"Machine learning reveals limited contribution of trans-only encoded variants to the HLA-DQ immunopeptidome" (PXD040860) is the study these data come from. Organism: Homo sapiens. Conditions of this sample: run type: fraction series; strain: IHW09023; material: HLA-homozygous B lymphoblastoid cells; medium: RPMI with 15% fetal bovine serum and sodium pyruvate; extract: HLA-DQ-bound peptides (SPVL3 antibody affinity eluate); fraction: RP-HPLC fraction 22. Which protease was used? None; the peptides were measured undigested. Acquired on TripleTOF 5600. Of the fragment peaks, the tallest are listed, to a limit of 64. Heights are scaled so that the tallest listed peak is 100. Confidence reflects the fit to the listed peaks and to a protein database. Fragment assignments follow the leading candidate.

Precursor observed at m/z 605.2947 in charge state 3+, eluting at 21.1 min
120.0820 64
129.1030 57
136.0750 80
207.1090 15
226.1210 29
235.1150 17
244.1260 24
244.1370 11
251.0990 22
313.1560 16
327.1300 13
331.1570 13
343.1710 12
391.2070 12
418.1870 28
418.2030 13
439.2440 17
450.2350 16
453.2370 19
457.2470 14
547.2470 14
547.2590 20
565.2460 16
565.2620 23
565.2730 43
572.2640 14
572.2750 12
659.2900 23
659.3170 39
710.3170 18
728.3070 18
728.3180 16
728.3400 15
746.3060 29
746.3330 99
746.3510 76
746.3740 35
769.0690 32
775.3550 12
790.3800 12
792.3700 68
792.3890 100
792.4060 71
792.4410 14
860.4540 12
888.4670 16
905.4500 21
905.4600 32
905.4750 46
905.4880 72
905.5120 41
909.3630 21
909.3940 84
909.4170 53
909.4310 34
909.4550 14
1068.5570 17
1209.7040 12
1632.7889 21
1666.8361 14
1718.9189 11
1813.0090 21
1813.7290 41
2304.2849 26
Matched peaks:
b7 792.3890
y6 746.3330
y7 909.3940
imm. Y 136.0750
imm. F 120.0820
b8 905.4750
y5 659.3170
SSDK internal 418.1870
b14 1632.7889
b8^2 453.2370
b9 1068.5570
b2 235.1150
y6-H2O 728.3180
b4 450.2350
b8-NH3 888.4670
a2 207.1090
y3 457.2470
y14 1666.8361
b6-NH3^2 331.1570
b7-NH3 775.3550
y4 572.2750
y13^2 790.3800
Match: FSSKLDNIYSSDKFY
Assignment confidence: firm
Other possibilities: -
PTMs: none | Share of listed intensity explained: 39% | Cleavages seen: 10 of 14 | Protein's organism: Homo sapiens | Measured neutral mass: 1812.862 Da